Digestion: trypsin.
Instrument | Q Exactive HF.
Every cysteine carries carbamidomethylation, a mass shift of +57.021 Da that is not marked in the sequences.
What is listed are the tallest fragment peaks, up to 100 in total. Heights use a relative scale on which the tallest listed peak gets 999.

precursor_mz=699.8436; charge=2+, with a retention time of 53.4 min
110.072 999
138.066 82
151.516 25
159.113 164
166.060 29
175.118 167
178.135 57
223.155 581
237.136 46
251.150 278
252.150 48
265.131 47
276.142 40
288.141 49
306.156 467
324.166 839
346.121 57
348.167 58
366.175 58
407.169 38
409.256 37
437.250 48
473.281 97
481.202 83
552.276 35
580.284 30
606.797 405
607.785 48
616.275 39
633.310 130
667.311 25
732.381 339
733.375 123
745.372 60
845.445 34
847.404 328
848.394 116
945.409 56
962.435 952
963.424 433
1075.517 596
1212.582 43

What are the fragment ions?
y1+ 175.12 | y4+ 473.28 | y5+ 633.31 | y6+ 732.38 | y7+ 847.40 | y8+ 962.44 | y9+ 1075.52 | y10+ 1212.58 | y10++ 606.80 | b3+ 324.17 | b4+ 437.25 | b5+ 552.28 | b6+ 667.31 | y8-NH3+ 945.41 | b3-H2O+ 306.16 | a2+ 159.11 | a4+ 409.26 | HI-CO internal 223.16 | VH internal 237.14 | HI internal 251.15 | HID internal 366.18 | HIDD internal 481.20 | imm. H 110.07

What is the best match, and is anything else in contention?
1. SVHIDDVCGQIR: almost certain, 99%

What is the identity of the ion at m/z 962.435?
What appears at m/z 962.435 is y8+, namely the last 8 residues (DDVCGQIR), charge 1+.

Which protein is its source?
N-acetylglucosamine-6-phosphate deacetylase (nagA, A0A0H2ZNU1, Streptococcus pneumoniae), residues 343 to 354.

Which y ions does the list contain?
y1, y4, y5, y6, y7, y8, y9 and y10.